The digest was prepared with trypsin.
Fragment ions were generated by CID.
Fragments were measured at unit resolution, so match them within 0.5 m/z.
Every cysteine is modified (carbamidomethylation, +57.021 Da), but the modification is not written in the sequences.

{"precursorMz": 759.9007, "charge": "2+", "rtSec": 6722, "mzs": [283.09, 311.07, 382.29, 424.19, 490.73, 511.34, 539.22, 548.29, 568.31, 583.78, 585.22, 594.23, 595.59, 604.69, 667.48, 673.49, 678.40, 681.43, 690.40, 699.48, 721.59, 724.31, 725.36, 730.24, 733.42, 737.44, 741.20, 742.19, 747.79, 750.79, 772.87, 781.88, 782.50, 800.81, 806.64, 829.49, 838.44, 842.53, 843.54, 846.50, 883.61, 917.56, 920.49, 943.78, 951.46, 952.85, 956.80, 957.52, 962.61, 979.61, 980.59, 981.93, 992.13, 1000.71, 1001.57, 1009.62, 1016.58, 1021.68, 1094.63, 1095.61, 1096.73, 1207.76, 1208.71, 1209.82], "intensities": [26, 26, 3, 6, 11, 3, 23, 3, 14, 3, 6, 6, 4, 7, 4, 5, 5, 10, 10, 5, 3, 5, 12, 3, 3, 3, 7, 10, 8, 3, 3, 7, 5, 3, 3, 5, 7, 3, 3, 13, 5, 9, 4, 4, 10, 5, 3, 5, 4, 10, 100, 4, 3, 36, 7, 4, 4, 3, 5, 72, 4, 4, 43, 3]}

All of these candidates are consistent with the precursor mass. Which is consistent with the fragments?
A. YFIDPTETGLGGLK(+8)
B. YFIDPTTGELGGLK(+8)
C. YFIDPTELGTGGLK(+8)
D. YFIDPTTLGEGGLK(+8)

D.

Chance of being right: 99%
Assignments: 382.29 y4, 568.31 y6, 681.43 y7, 782.50 y8, 883.61 y9, 980.59 y10, 490.73 y10^2+, 1095.61 y11, 548.29 y11^2+, 1208.71 y12, 678.40 y13^2+, 311.07 b2, 424.19 b3, 539.22 b4, 737.44 b6, 838.44 b7, 951.46 b8, 962.61 y10-H2O, 283.09 a2, 1096.73 y11 13C, 1209.82 y12 13C